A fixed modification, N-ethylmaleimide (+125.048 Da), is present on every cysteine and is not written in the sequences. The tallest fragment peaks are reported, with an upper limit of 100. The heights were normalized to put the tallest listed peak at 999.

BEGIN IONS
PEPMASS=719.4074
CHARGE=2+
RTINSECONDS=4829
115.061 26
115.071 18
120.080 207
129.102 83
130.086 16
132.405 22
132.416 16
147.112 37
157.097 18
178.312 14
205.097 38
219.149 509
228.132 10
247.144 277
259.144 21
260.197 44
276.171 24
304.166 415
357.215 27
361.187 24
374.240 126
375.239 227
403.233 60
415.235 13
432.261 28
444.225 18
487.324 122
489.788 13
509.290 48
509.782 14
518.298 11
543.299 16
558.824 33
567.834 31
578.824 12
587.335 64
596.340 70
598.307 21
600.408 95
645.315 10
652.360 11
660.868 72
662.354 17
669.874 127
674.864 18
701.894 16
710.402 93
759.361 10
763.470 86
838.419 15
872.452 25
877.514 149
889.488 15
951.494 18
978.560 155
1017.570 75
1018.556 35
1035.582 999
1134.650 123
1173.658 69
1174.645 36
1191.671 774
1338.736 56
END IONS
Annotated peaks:
147.112 y1 +K
260.197 y2 +L
374.240 y3 +N
487.324 y4 +L
600.408 y5 +L
763.470 y6 +Y
877.514 y7 +N
978.560 y8 +T
489.788 y8^2
1035.582 y9 +G
518.298 y9^2
1134.650 y10 +V
567.834 y10^2
1191.671 y11 +G
596.340 y11^2
1338.736 y12 +F
669.874 y12^2
247.144 b2 +VF
304.166 b3 +G
403.233 b4 +V
951.494 b9
129.102 y1-18
130.086 y1-17
357.215 y3-17
1017.570 y9-18
1018.556 y9-17
509.290 y9-18^2
509.782 y9-17^2
558.824 y10-18^2
1173.658 y11-18
1174.645 y11-17
587.335 y11-18^2
660.868 y12-18^2
219.149 a2
276.171 a3
375.239 a4
710.402 precursor-18^2
157.097 GV internal
205.097 FG internal
228.132 LN internal
361.187 FGVG internal
120.080 imm(F)
What it could be:
1) VFGVGTNYLLNLK, 99%
Modifications: none
Formula: C68H108N16O18
Theoretical neutral mass: 1436.8028 Da
Explained intensity: 94%
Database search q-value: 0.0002
Observed mass: 1436.800 Da

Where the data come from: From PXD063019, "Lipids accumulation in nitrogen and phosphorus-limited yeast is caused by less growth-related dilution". Species in the dataset: Yarrowia lipolytica and Rhodotorula toruloides. Sample details: strain: IFO0880; material: cells; method: label-free data-dependent acquisition, Orbitrap Fusion Lumos. The sample was digested using trypsin. Dissociation method: HCD.